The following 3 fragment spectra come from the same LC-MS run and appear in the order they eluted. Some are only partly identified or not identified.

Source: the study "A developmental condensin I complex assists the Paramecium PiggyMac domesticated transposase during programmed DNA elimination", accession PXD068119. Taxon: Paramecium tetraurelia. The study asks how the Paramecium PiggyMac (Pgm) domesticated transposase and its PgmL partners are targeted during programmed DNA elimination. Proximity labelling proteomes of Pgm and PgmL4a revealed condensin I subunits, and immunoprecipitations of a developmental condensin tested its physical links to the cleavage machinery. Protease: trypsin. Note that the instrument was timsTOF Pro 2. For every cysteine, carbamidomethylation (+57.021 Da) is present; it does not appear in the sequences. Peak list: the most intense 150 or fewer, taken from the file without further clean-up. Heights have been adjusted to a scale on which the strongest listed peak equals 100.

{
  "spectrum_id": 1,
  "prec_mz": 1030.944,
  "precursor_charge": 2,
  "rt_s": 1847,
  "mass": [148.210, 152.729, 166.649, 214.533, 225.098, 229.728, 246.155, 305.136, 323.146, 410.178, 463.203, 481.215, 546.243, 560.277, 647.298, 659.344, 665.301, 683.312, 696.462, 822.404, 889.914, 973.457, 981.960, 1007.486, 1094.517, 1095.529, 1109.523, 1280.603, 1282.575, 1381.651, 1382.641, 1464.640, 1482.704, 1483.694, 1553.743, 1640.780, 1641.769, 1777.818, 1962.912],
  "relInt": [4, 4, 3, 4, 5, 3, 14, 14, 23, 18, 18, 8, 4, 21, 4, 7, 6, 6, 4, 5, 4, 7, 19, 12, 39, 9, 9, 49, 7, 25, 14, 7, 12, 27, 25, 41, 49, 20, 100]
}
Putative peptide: none found

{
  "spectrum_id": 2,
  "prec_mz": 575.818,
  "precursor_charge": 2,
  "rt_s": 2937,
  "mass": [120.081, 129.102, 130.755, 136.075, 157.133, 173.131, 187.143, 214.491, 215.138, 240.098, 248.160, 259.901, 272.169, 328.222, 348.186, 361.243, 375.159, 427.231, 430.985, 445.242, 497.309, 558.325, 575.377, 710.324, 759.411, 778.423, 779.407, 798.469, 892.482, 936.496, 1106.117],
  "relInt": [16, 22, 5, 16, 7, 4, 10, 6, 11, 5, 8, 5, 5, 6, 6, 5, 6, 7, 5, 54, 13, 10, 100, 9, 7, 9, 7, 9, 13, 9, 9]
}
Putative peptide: TLLIM[Oxidation]YQPR [0.70]
Fragment ions:
272.169  y2
710.324  y5
936.496  y7
215.138  b2
328.222  b3
759.411  y6-CH4SO
187.143  a2
136.075  Y immonium

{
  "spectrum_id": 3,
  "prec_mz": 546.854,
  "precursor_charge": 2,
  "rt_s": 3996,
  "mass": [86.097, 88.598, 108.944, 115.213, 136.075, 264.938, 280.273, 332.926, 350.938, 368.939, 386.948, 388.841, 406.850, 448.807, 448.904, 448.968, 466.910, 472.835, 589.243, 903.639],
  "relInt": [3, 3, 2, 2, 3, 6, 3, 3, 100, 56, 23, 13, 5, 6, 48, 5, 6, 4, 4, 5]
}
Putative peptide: not identified